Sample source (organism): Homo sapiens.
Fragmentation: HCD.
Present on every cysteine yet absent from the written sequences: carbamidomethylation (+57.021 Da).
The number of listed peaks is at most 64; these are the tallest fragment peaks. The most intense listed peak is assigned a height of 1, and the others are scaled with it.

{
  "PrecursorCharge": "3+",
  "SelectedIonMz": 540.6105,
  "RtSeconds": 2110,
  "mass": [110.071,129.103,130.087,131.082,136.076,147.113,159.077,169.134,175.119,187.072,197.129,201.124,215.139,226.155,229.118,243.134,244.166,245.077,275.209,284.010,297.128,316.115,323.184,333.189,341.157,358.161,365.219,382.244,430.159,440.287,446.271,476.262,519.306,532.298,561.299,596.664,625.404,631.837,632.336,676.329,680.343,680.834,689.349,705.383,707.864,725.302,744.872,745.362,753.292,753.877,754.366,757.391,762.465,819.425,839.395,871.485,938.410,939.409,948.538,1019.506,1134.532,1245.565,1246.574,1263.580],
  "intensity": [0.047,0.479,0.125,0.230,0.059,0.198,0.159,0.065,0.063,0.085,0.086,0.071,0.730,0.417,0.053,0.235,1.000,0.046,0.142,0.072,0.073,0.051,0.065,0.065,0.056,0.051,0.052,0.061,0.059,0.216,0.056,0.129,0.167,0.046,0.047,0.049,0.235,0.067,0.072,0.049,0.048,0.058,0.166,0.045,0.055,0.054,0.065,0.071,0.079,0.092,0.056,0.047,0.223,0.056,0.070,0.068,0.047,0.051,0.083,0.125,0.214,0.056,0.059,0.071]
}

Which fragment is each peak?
{"y1 +K": 147.11, "y2 +P": 244.17, "y4 +PV": 440.29, "y6 +GK": 625.40, "y7 +H": 762.47, "y8 +W": 948.54, "y11++ +AEN": 631.84, "y12++ +D": 689.35, "y13++ +E": 753.88, "b2 +IE": 243.13, "b3 +D": 358.16, "y1-H2O": 129.10, "y1-NH3": 130.09, "y2-H2O": 226.16, "y12-H2O++": 680.34, "y12-NH3++": 680.83, "y13-H2O++": 744.87, "y13-NH3++": 745.36, "a2": 215.14, "int. DA-CO": 159.08, "int. PV-CO": 169.13, "int. DA": 187.07, "int. PV": 197.13, "int. ED": 245.08, "int. EDA": 316.12, "int. HGK": 323.18, "int. GKPV": 382.24, "int. DAEN": 430.16, "immonium H": 110.07, "y11++ M+1": 632.34}

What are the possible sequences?
IEDAENWHGKPVPK
Assignment confidence: 0.99

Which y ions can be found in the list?
y1, y2, y4, y6, y7, y8, y11, y12 and y13.

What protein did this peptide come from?
Transketolase-like protein 2 (TKTL2, Q9H0I9), residues 255 to 268.

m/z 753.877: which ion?
The ion y13++ gives the peak at m/z 753.877; it corresponds to the last 13 residues (EDAENWHGKPVPK), charge 2+.